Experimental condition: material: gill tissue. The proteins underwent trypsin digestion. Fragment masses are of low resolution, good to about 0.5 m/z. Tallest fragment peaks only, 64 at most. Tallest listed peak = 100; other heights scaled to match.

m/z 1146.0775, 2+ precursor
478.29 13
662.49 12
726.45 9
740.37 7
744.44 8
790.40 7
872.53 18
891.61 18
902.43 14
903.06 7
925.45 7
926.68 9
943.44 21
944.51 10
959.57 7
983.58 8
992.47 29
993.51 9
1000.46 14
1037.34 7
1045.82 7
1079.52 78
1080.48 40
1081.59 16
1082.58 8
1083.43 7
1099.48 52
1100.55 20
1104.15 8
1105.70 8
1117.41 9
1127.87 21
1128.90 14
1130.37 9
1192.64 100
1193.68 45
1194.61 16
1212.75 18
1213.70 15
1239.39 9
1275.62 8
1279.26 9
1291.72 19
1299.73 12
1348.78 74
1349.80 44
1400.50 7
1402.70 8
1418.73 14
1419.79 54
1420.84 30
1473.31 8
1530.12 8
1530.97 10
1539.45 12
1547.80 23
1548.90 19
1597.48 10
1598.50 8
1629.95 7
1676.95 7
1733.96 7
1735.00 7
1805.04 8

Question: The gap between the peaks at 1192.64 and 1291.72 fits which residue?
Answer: The interval measures 99.08 and matches valine (V), residue mass 99.07.

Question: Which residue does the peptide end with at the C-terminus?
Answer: K (lysine).

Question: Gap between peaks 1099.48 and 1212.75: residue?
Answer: The residue matching the gap of 113.27 is leucine or isoleucine (L/I), residue mass 113.08.

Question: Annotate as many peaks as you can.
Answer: y4 478.29, y6 +AL 662.49, y7 +Q 790.40, y8 +T 891.61, y9 +T 992.47, y10 +S 1079.52, y11 +L 1192.64, y12 +V 1291.72, y13 +G 1348.78, y14 +A 1419.79, y15 +Q 1547.80, y16 +E 1676.95, y17 +G 1733.96, b7 744.44, b8 +Q 872.53, b9 +A 943.44, b10 +G 1000.46, b11 +V 1099.48, b12 +L 1212.75, b13 +S 1299.73, b16 +TTQ 1629.95, y14-17 1402.70, b7-18 726.45, b9-18 925.45, b10-17 983.58, b9 iso1 944.51, y9 iso1 993.51, y10 iso1 1080.48, b11 iso1 1100.55, y11 iso1 1193.68, b12 iso1 1213.70, y13 iso1 1349.80, y14 iso1 1420.84, y15 iso1 1548.90, y17 iso1 1735.00

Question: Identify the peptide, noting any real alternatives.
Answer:
  LIDSEGEQAGVLSTTQALEMAK - 0.99

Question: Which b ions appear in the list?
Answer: b7, b8, b9, b10, b11, b12, b13 and b16.

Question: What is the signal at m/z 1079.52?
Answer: Ion y10 is the peak at m/z 1079.52: the last 10 residues (STTQALEMAK), charge 1+.

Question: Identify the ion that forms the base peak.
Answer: You are looking at y11 at m/z 1192.64, which corresponds to the last 11 residues (LSTTQALEMAK), charge 1+.